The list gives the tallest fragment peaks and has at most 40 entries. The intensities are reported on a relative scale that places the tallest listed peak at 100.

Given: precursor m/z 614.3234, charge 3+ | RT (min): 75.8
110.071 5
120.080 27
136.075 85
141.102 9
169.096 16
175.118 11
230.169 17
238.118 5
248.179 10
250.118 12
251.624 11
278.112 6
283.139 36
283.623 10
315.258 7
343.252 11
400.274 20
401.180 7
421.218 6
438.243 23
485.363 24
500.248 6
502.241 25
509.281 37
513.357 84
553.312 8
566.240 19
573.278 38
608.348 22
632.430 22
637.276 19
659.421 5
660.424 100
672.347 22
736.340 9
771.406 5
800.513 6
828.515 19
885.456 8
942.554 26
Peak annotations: y1 +R 175.118, y4 +PM[Oxidation]M[Oxidation] 566.240, y4^2+ 283.623, y5 +A 637.276, y6 +V 736.340, b1 +[TMT6plex]-L 343.252, b2 +G 400.274, b3 +L 513.357, b4 +F 660.424, b6 +PA 828.515, b7 +N 942.554, y4-64 502.241, y4-64^2+ 251.624, y5-64 573.278, y6-64 672.347, a1 315.258, a3 485.363, a4 632.430, internal PA-28 141.102, internal PA 169.096, internal NY-28 250.118, internal NY 278.112, internal PAN 283.139, imm(F) 120.080, imm(Y) 136.075, tag ion 230.169
Match: [TMT6plex]-LGLFPANYVAPM[Oxidation]M[Oxidation]R
Reliability: secure, 99%
Mods: a TMT 6/10/11-plex tag on the N-terminus, oxidation on M12 and oxidation on M13
Molecular formula: C81[13C]4H134N19[15N]O21S2
Calculated monoisotopic mass: 1839.9578 Da
Precursor error: -5.1 ppm
Explained intensity: 82%
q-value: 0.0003
Stretches of unproven order: P5-A6, P11-M13

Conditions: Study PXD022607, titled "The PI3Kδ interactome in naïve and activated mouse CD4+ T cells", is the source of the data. The sample was obtained from Mus musculus. Conditions of this sample: material: CD4+ T cell blasts; extract: streptavidin affinity purification; mixed: p110δ-AviTag vs control pull-down, unstimulated vs TCR-stimulated. Enzyme used for proteolysis: trypsin. Setup: Q Exactive Plus, HCD.